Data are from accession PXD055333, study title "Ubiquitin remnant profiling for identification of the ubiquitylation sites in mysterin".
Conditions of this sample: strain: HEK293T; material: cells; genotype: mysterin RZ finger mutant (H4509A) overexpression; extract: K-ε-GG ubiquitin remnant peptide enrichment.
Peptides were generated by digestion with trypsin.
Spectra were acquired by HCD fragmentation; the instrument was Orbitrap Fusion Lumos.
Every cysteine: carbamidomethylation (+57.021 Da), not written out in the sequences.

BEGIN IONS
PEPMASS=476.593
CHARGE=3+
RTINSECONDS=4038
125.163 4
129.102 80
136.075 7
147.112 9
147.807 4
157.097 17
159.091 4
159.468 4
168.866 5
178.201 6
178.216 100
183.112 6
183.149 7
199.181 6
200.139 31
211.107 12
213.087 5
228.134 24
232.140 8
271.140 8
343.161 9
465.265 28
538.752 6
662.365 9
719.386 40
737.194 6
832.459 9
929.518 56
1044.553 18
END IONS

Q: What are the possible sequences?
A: {"GVNLDPLGK[GG]WSK": "99%"}

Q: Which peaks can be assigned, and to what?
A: y1 = 147.11, y4 = 662.37, y5 = 719.39, y6 = 832.46, y7 = 929.52, y7^2+ = 465.27, y8 = 1044.55, b2 = 157.10, b3 = 271.14, a2 = 129.10, int. NL-CO = 200.14, int. DP = 213.09, int. NL = 228.13, int. NLD = 343.16, imm. W = 159.09